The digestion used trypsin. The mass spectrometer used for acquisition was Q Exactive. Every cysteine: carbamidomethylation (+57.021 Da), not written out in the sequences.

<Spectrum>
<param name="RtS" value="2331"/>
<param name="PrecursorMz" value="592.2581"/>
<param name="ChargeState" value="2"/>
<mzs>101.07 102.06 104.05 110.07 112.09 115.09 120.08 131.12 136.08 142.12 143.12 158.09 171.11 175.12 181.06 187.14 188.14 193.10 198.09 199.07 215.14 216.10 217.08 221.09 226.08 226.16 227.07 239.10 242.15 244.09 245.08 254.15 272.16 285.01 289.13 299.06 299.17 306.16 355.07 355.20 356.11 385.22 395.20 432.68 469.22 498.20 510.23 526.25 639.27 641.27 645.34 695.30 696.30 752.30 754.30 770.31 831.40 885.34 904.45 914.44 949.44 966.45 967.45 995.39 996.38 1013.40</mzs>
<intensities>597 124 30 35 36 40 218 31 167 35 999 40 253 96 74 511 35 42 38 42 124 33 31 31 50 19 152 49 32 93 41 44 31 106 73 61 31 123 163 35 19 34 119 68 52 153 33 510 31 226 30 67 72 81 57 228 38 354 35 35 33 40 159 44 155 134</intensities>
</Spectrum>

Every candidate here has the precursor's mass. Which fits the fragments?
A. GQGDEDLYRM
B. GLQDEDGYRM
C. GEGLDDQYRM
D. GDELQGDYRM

GLQDEDGYRM (B).

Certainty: secure, 99%
Peaks accounted for: y2 = 306.16, y3 = 469.22, y4 = 526.25, y5 = 641.27, y6 = 770.31, y7 = 885.34, y8 = 1013.40, b2 = 171.11, b3 = 299.17, y2-NH3 = 289.13, y6-H2O = 752.30, y8-H2O = 995.39, y8-NH3 = 996.38, y8-H2O(2+) = 498.20, a2 = 143.12, GY-CO internal = 193.10, QD-CO internal = 216.10, DE-CO internal = 217.08, GY internal = 221.09, DE-H2O internal = 227.07, LQ internal = 242.15, QD internal = 244.09, DE internal = 245.08, Q immonium = 101.07, E immonium = 102.06, M immonium = 104.05, R-NH3 immonium = 112.09, Y immonium = 136.08